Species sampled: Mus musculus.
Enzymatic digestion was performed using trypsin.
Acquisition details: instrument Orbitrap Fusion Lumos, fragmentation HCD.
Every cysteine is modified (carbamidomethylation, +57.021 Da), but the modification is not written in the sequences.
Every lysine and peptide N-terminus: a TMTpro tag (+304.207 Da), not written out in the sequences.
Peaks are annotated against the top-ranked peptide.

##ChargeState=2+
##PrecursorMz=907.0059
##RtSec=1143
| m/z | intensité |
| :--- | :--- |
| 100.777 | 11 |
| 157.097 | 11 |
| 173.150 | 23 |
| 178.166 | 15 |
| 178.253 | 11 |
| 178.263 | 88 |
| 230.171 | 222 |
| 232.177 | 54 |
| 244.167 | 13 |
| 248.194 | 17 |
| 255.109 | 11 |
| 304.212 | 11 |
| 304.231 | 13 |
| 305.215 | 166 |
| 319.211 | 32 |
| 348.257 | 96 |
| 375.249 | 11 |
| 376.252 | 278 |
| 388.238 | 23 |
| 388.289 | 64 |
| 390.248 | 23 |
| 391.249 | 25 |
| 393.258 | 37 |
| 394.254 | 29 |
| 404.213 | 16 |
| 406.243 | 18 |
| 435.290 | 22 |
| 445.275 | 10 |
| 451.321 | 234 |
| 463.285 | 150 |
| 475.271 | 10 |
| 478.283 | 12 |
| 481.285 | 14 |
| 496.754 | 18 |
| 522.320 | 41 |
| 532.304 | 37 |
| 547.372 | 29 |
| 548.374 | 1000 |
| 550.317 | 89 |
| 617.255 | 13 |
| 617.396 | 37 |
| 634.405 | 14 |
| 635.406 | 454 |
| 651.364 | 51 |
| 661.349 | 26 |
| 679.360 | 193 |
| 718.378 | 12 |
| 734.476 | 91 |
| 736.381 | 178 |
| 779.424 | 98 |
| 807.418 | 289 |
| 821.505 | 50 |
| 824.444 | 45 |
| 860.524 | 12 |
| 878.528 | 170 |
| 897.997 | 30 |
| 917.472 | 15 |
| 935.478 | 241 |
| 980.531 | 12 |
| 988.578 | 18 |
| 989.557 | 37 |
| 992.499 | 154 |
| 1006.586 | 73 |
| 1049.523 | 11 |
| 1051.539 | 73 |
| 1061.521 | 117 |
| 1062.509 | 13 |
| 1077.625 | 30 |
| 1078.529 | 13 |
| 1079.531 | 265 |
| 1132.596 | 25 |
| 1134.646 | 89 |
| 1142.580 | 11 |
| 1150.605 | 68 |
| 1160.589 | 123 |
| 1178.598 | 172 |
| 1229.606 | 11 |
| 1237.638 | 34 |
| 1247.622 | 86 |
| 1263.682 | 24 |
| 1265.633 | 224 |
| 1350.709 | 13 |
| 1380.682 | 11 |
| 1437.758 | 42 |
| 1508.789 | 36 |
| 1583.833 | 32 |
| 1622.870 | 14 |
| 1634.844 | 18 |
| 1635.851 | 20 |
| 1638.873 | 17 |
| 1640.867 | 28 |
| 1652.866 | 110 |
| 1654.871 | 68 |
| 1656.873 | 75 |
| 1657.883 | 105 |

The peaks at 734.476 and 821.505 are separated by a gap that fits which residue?
The match is serine (S): gap 87.029, residue mass 87.032.

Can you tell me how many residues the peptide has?
Its length is 13 residues.

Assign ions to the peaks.
mz,ion
451.32,y1
548.37,y2
635.41,y3
734.48,y4
821.51,y5
878.53,y6
1006.59,y7
1077.63,y8
1134.65,y9
1263.68,y10
1437.76,y12
376.25,b1
463.29,b2
550.32,b3
679.36,b4
736.38,b5
807.42,b6
935.48,b7
992.50,b8
1079.53,b9
1178.60,b10
1265.63,b11
617.40,y3-H2O
860.52,y6-H2O
988.58,y7-H2O
989.56,y7-NH3
445.28,b2-H2O
532.30,b3-H2O
661.35,b4-H2O
718.38,b5-H2O
917.47,b7-H2O
1061.52,b9-H2O
1062.51,b9-NH3
1160.59,b10-H2O
1247.62,b11-H2O
348.26,a1
435.29,a2
522.32,a3
651.36,a4
779.42,a6
1051.54,a9
1150.61,a10
1237.64,a11
898.00,prec-H2O^2+
305.22,tag ion

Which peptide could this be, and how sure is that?
ASSEGAQGSVSPK
Conf.: 0.99